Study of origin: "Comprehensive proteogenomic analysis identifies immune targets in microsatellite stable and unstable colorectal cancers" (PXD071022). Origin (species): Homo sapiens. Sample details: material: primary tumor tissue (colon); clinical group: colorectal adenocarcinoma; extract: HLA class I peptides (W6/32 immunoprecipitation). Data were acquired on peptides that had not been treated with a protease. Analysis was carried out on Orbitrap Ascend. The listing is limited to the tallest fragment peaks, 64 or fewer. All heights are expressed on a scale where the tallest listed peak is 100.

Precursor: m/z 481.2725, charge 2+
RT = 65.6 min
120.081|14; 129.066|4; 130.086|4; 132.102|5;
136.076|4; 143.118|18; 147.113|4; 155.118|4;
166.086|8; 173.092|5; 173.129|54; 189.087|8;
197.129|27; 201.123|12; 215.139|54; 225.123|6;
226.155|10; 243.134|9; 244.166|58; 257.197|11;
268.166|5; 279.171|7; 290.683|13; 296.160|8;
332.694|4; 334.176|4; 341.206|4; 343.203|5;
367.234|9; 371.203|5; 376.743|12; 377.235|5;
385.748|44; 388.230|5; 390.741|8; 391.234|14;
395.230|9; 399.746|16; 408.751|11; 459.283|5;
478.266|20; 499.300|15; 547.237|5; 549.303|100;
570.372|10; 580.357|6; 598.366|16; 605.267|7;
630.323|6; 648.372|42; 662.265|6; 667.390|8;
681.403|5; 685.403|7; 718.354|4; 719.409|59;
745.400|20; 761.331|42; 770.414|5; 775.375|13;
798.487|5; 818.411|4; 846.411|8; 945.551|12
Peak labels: 147.113 is y1 | 244.166 is y2 | 391.234 is y3 | 478.266 is y4 | 549.303 is y5 | 648.372 is y6 | 719.409 is y7 | 243.134 is b2 | 130.086 is y1-NH3 | 226.155 is y2-H2O | 225.123 is b2-H2O | 296.160 is b3-H2O | 395.230 is b4-H2O | 215.139 is a2 | 120.081 is immonium F
Leading candidate: ELAVASFPK
Chance of being right: 99%
Could also be: none
Modified residues: none
Formula: C45H72N10O13
Calculated mass: 960.5280 Da
Precursor error: +2.5 ppm
Explained intensity: 44%
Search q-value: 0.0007
Protein match: Cytochrome c oxidase subunit 7A2, mitochondrial (COX7A2, P14406)
Position in protein: 72-80
Organism: Homo sapiens
Order taken from the database: E1-L2